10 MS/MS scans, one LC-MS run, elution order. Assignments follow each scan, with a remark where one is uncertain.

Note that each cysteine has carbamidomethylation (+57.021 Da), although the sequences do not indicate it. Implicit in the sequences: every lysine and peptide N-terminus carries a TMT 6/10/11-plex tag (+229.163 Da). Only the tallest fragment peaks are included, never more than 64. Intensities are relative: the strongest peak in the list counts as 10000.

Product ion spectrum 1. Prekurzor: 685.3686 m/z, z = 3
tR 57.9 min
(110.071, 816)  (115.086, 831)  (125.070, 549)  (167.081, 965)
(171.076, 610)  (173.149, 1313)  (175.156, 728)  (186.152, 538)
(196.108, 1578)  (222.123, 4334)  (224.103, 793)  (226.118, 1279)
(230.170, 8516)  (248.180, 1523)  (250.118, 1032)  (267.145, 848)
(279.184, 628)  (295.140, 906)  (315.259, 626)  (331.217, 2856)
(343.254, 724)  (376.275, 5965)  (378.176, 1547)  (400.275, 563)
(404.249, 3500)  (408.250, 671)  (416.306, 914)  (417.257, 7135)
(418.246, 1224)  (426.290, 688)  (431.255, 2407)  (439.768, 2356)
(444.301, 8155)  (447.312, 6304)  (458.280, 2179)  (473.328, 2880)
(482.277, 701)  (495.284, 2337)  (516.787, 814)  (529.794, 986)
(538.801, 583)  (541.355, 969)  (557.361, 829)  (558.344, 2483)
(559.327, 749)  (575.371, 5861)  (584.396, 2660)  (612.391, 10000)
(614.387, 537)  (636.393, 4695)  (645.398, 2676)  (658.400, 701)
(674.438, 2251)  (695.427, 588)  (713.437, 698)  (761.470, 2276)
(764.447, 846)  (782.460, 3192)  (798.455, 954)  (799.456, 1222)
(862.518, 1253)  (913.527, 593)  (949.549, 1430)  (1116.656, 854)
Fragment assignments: {"y1": 376.275, "y2": 447.312, "y3": 575.371, "y4": 674.438, "y5": 761.470, "y6": 862.518, "y7": 949.549, "b1": 331.217, "b2": 444.301, "b3": 541.355, "b4": 612.391, "b5": 713.437, "y3-H2O": 557.361, "y3-NH3": 558.344, "b2-H2O": 426.290, "b5-H2O": 695.427, "b6-H3PO4": 782.460, "a2": 416.306, "a4": 584.396, "int. PQ": 226.118, "whole tag": 230.170}
Sequence: TLPATS[Phospho]PQSTSVQAK (very high)
Calculated mass: 2053.0862 Da; Bonds covered: 12 of 14; Protein's organism: Homo sapiens

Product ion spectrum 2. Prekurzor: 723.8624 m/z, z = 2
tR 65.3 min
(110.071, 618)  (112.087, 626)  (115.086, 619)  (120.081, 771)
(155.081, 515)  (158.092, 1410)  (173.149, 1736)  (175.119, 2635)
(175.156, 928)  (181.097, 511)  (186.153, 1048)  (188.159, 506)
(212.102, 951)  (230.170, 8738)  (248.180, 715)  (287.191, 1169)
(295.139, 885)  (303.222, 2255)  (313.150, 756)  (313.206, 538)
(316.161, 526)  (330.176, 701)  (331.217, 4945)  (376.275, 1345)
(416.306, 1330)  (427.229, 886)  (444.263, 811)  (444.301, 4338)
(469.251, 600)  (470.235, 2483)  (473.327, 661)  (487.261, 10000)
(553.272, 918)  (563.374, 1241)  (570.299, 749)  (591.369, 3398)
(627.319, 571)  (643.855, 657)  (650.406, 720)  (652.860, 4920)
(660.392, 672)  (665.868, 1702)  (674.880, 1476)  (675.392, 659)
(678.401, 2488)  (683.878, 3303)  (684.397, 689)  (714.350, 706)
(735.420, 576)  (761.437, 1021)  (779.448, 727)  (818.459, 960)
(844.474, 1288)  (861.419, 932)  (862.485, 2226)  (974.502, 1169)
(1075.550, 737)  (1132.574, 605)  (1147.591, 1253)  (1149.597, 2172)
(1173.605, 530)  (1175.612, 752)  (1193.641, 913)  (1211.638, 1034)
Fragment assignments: {"y1": 175.119, "y5": 487.261, "b1": 331.217, "b2": 444.301, "b3": 591.369, "b4": 678.401, "b5": 779.448, "y1-NH3": 158.092, "y3-NH3": 316.161, "y5-H2O": 469.251, "y5-NH3": 470.235, "y6-H3PO4": 570.299, "b4-H2O": 660.392, "b5-H2O": 761.437, "b6-H3PO4": 862.485, "a1": 303.222, "a2": 416.306, "a3": 563.374, "a4": 650.406, "int. PG": 155.081, "int. PGG": 212.102, "int. PGGT": 313.150, "Imm-R-NH3": 112.087, "Imm-F": 120.081, "whole tag": 230.170}
Sequence: TLFSTT[Phospho]PGGTR (very high)
Calculated mass: 1445.7119 Da; Bonds covered: 7 of 10

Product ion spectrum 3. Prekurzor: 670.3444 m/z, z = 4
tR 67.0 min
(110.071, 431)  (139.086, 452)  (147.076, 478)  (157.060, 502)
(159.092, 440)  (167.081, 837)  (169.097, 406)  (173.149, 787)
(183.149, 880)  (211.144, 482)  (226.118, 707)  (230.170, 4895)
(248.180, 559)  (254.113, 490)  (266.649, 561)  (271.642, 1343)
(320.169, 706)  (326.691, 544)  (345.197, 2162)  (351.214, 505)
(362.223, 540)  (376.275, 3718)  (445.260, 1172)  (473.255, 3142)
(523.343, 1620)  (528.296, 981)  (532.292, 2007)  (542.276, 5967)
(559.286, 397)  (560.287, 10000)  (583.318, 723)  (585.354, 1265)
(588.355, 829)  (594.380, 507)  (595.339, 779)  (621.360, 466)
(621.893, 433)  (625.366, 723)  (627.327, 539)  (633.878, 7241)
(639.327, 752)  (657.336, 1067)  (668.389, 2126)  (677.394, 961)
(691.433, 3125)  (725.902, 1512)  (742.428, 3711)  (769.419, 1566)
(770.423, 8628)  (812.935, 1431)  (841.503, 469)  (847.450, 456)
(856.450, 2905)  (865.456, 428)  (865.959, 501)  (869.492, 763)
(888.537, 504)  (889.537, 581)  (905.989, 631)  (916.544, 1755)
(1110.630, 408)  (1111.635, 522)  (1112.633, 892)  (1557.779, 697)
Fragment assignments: {"y1": 376.275, "y2": 523.343, "y3": 594.380, "y4": 691.433, "y6": 916.544, "y8^2": 585.354, "y9^2": 633.878, "b1": 345.197, "b2": 473.255, "b3": 560.287, "b4": 657.336, "b5": 770.423, "b6": 869.492, "y9-NH3^2": 625.366, "y10-H3PO4^2": 668.389, "y11-H3PO4^2": 725.902, "y12-H3PO4^2": 769.419, "y13-H3PO4^2": 812.935, "y14-H3PO4^2": 856.450, "y15-H3PO4^2": 905.989, "b3-H2O": 542.276, "b4-H2O": 639.327, "a2": 445.260, "a3": 532.292, "a5": 742.428, "int. PA": 169.097, "int. PL-CO": 183.149, "int. PL": 211.144, "int. PQ": 226.118, "int. PPR": 351.214, "whole tag": 230.170}
Sequence: DQSPLVSSSDS[Phospho]PPRPQPAFK (very high)
Calculated mass: 2677.3518 Da; Bonds covered: 13 of 19; Protein's organism: Homo sapiens

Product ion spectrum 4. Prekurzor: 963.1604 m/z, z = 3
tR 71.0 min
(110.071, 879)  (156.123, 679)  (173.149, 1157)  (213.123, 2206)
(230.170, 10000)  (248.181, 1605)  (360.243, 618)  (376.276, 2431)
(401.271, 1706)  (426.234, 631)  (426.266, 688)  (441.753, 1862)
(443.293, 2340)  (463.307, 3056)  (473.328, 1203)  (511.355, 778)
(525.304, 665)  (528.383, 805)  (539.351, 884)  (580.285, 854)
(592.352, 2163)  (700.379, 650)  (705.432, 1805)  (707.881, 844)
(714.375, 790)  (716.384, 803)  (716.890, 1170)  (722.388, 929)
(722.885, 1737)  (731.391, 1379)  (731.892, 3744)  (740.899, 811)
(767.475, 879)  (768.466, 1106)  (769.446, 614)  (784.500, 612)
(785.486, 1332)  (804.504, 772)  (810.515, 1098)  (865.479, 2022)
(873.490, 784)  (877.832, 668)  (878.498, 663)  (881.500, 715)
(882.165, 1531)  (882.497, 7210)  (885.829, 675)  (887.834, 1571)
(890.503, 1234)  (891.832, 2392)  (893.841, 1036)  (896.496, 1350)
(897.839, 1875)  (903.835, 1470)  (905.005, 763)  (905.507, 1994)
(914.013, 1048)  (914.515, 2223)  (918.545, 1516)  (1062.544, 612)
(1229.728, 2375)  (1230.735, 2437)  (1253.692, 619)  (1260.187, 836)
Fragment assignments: {"y1": 376.276, "y2": 463.307, "y3": 592.352, "y4": 705.432, "y5": 804.504, "y6": 918.545, "y9": 1229.728, "b2": 443.293, "b5": 767.475, "b6": 882.497, "b6^2": 441.753, "b2-NH3": 426.266, "b3-NH3": 539.351, "b6-NH3": 865.479, "a3": 528.383, "int. PTIN": 426.234, "int. PTINV": 525.304, "whole tag": 230.170, "y9 M+1": 1230.735}
Sequence: GRLPNN[Deamidated]S[Phospho]SRPS[Phospho]TPTINVLESK as its M+1 isotope (moderate)

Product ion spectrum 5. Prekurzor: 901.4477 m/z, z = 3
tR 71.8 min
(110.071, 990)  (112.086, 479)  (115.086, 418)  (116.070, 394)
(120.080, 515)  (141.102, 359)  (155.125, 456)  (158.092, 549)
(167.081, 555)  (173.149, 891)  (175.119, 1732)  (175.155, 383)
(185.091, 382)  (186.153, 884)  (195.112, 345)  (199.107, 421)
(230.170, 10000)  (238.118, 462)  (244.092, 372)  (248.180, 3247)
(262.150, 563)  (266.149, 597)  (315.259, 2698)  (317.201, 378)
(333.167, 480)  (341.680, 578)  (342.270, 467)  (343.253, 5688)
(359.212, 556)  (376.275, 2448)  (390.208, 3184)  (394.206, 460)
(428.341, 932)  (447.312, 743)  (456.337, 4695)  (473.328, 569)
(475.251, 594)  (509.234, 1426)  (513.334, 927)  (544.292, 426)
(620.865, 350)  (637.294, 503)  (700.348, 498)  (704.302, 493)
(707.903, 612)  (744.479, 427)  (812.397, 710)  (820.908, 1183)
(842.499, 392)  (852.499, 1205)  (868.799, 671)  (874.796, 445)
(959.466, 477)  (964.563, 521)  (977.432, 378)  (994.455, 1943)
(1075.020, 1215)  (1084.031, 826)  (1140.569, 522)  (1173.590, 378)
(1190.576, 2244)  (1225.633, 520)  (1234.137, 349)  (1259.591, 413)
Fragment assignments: {"y1": 175.119, "y2": 262.150, "y3": 390.208, "y9": 994.455, "y11": 1190.576, "b1": 343.253, "b2": 456.337, "b7": 964.563, "y1-NH3": 158.092, "y9-NH3": 977.432, "y12-H3PO4": 1259.591, "y15-H3PO4^2": 820.908, "y20-H3PO4^2": 1075.020, "b11-H3PO4^2": 707.903, "a1": 315.259, "a2": 428.341, "precursor-H3PO4^3": 868.799, "int. PS-H2O": 167.081, "int. PS": 185.091, "int. PP": 195.112, "int. QD": 244.092, "int. PPA": 266.149, "int. PPAQ": 394.206, "int. PPAQD": 509.234, "int. PPAQDQ": 637.294, "Imm-R-NH3": 112.086, "Imm-F": 120.080, "whole tag": 230.170}
Sequence: LLPPAQDQPRS[Phospho]PVPSAFSDQSR (high)
Calculated mass: 2701.3428 Da; Bonds covered: 8 of 21; Protein's organism: Homo sapiens

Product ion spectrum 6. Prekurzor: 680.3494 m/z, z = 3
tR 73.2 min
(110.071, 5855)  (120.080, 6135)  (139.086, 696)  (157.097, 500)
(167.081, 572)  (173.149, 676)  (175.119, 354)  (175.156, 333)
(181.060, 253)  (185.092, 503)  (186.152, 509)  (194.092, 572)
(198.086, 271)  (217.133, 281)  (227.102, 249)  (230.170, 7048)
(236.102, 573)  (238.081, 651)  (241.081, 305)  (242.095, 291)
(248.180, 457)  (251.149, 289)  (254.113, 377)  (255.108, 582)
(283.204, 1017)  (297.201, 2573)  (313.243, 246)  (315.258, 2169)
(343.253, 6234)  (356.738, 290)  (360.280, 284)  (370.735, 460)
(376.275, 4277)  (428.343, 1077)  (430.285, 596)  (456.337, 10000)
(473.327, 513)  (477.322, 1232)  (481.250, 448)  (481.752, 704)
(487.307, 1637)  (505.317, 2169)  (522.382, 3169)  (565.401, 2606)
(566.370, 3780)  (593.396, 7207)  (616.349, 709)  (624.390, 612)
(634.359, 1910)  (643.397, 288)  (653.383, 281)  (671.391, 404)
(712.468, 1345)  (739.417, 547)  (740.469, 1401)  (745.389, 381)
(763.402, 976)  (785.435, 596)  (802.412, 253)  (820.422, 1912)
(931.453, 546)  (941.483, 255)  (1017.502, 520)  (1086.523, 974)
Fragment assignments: {"y1": 376.275, "y2": 505.317, "y3": 634.359, "y4": 763.402, "y5": 820.422, "b1": 343.253, "b2": 456.337, "b3": 593.396, "b3^2": 297.201, "b4": 740.469, "b4^2": 370.735, "y2-H2O": 487.307, "y3-H2O": 616.349, "y4-H2O": 745.389, "y5-H2O": 802.412, "y6-NH3": 931.453, "y7-H3PO4": 1017.502, "a1": 315.258, "a2": 428.343, "a3": 565.401, "a4": 712.468, "int. PS-CO": 157.097, "int. PS-H2O": 167.081, "int. PS": 185.092, "int. LH": 251.149, "Imm-H": 110.071, "Imm-F": 120.080, "whole tag": 230.170}
Sequence: LLHFPSS[Phospho]QGEEEK (moderate); or LLHFPS[Phospho]SQGEEEK (very low)
The peaks do not settle the modification site.
Protein's organism: Homo sapiens

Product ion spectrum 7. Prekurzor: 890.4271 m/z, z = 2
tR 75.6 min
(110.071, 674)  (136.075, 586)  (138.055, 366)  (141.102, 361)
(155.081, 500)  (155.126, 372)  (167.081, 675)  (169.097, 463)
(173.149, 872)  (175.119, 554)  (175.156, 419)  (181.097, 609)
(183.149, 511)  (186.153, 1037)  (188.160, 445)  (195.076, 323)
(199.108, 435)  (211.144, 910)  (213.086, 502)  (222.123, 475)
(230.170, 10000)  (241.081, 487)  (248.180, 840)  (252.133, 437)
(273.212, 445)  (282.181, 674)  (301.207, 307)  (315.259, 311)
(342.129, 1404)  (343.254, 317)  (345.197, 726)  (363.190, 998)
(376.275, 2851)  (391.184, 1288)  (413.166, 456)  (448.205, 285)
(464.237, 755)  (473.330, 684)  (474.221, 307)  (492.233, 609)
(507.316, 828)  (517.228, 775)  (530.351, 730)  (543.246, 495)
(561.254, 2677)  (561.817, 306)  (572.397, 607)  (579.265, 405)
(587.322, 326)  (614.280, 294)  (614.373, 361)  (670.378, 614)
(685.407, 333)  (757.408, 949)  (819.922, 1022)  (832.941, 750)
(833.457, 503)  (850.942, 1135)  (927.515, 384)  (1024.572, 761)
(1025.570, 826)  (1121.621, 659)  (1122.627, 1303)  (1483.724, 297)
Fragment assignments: {"y1": 376.275, "y2": 507.316, "y3": 670.378, "y4": 757.408, "y6": 927.515, "y7": 1024.572, "y8": 1121.621, "Imm-Y": 136.075, "whole tag": 230.170, "y7 M+1": 1025.570, "y8 M+1": 1122.627}
Sequence: CTS[Phospho]PPGLSYMK as its M+1 isotope (high)
Calculated mass: 1777.8550 Da; Bonds covered: 7 of 10; Protein's organism: Homo sapiens

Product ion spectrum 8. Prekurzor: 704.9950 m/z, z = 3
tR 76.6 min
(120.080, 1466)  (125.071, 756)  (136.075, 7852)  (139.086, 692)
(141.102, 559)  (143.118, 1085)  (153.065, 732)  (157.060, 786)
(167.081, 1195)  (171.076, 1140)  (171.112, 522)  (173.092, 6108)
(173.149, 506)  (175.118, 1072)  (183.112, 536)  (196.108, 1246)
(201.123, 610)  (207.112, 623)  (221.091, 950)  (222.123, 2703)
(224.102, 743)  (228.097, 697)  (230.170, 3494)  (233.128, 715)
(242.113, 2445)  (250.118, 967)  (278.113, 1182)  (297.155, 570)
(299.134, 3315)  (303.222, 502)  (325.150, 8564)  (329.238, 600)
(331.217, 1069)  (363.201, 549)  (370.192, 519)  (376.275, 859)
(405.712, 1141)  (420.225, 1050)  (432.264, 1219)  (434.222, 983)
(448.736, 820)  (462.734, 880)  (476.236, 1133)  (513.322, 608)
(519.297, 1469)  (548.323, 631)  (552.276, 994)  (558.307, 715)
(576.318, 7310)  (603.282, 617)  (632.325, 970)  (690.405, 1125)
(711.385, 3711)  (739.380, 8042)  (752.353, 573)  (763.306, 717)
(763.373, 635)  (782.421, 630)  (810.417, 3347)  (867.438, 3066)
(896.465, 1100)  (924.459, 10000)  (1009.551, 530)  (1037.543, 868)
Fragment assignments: {"y2": 173.092, "b1": 331.217, "b2": 432.264, "b3": 519.297, "b4": 576.318, "b5": 739.380, "b6": 810.417, "b7": 867.438, "b8": 924.459, "b9": 1037.543, "y3-H3PO4": 242.113, "b4-H2O": 558.307, "a1": 303.222, "a4": 548.323, "a5": 711.385, "a6": 782.421, "a8": 896.465, "a9": 1009.551, "int. GL-CO": 143.118, "int. GL": 171.112, "int. LS-H2O": 183.112, "int. LS": 201.123, "int. GY": 221.091, "int. YGG": 278.113, "Imm-Y": 136.075, "whole tag": 230.170}
Sequence: TTSGYAGGLSSAYGGLTS[Phospho]PG (moderate); or TTSGYAGGLS[Phospho]SAYGGLTSPG (very low); or TTSGYAGGLSS[Phospho]AYGGLTSPG (very low)
The peaks do not settle the modification site.
Protein's organism: Homo sapiens

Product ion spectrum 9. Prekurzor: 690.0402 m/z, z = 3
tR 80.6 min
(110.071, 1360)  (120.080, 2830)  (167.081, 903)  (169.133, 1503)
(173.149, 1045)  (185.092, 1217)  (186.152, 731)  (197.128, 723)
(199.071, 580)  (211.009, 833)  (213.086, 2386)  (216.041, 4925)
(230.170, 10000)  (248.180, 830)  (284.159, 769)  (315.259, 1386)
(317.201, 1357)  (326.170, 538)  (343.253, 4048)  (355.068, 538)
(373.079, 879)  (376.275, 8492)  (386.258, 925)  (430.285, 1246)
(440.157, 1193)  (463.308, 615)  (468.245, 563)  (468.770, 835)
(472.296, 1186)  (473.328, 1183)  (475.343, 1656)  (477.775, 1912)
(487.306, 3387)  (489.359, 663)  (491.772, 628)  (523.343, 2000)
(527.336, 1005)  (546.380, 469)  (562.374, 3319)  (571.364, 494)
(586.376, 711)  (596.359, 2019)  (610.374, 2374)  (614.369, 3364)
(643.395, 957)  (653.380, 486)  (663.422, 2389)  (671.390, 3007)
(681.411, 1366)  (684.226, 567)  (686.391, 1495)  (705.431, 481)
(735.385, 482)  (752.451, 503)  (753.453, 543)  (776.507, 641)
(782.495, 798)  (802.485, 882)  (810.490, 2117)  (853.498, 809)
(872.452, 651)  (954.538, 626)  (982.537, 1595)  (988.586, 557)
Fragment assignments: {"y1": 376.275, "y2": 475.343, "y3": 562.374, "y4": 663.422, "y5": 776.507, "y7": 988.586, "b1": 317.201, "b2": 430.285, "b3": 487.306, "b5": 671.390, "b5-H2O": 653.380, "b7-H3PO4": 853.498, "b8-H3PO4": 982.537, "a5": 643.395, "int. PDL": 326.170, "whole tag": 230.170}
Sequence: SLGPSIS[Phospho]EPDLTSVK (high)
Calculated mass: 2067.0906 Da; Bonds covered: 10 of 14; Protein's organism: Homo sapiens

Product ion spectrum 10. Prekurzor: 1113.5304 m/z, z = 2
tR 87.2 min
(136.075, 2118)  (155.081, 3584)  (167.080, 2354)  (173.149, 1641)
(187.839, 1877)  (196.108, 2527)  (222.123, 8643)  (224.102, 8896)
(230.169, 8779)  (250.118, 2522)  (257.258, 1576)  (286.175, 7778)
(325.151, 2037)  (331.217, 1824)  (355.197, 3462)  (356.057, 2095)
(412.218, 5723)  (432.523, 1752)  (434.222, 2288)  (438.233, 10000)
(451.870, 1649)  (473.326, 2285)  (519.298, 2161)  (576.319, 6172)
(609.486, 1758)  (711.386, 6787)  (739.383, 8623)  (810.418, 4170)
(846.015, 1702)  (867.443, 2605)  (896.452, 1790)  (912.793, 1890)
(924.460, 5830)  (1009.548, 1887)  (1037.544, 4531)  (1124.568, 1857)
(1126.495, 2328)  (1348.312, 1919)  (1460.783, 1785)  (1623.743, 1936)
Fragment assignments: {"y3": 286.175, "b1": 331.217, "b3": 519.298, "b4": 576.319, "b5": 739.383, "b6": 810.418, "b7": 867.443, "b8": 924.460, "b9": 1037.544, "b10": 1124.568, "y4-H3PO4": 355.197, "a5": 711.386, "a9": 1009.548, "Imm-Y": 136.075, "whole tag": 230.169}
Sequence: TTSGYAGGLSSAYGGLTS[Phospho]PGL (high)
Calculated mass: 2225.0456 Da; Bonds covered: 10 of 20; Protein's organism: Homo sapiens

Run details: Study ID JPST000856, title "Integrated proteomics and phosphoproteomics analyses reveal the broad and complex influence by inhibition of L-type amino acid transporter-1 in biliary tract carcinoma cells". Sample species: Homo sapiens. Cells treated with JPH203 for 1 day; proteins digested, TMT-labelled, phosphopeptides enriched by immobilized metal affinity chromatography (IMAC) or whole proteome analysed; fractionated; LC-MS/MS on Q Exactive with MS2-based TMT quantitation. Conditions of this sample: strain: HuCCT1; material: biliary tract cancer cells; extract: IMAC phosphopeptide enrichment. The proteins were cleaved with trypsin. Data acquired on Q Exactive.